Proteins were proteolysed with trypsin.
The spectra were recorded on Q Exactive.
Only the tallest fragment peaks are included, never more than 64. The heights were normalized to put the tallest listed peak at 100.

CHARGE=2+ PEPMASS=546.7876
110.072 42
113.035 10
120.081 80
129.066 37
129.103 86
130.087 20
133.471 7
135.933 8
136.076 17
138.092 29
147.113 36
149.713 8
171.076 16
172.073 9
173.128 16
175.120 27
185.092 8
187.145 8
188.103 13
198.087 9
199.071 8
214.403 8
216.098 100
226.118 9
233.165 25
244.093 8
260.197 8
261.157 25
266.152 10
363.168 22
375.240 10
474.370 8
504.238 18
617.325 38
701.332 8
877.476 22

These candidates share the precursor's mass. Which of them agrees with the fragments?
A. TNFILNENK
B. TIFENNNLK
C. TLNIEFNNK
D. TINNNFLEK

TNFILNENK, labeled A. Matched b and y ions: 7 for A, 2 for B, 2 for C and 1 for D.

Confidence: 0.99
Fragment matches:
147.11	y1
261.16	y2
504.24	y4
617.33	y5
877.48	y7
216.10	b2
363.17	b3
129.10	y1-18
130.09	y1-17
198.09	b2-18
199.07	b2-17
188.10	a2
244.09	int(NE)
120.08	Imm-F